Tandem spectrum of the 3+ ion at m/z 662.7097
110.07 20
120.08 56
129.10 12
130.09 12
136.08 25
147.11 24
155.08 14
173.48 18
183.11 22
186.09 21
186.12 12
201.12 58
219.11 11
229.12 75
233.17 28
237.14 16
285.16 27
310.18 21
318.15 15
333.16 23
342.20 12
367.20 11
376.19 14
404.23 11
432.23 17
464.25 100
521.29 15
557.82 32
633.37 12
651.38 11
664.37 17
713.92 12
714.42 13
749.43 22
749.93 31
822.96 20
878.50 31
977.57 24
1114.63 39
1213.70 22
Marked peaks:
y4 464.25
b2 229.12
a2 201.12
imm(F) 120.08
y9 1114.63
y9^2 557.82
y13^2 isotope 749.93
y7 878.50
int ANV 285.16
imm(Y) 136.08
y1 147.11
y8 977.57
int FAN 333.16
y13^2 749.43
y10 1213.70
int AN 186.09
y2 310.18
y14^2 822.96
imm(H) 110.07
int FANV 432.23
y6 664.37
int VH 237.14
int PGY 318.15
int PG 155.08
int DLF 376.19
y12^2 isotope 714.42
y1-NH3 130.09
y1-H2O 129.10
b3 342.20
y12^2 713.92
y3 367.20
int FA 219.11
Possible identities: {"LDLFANVVHVK[+86.0368]SLPGYK": "strong, 90%"}
Modifications: hydroxyisobutyrylation on K11 | Molecular formula: C94H148N22O25 | Share of listed intensity explained: 87% | Source protein: Isocitrate dehydrogenase [NAD] subunit, mitochondrial (Idh3b, Q91VA7) | Protein positions: 135-151 | Taxon: Mus musculus | Precursor neutral mass: 1985.107 Da | Order taken from the database: L1-D2, N6-V7, S12-L13

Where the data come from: Sample origin: Mus musculus. Enzyme: trypsin. Instrument and fragmentation method: Q Exactive Plus, HCD.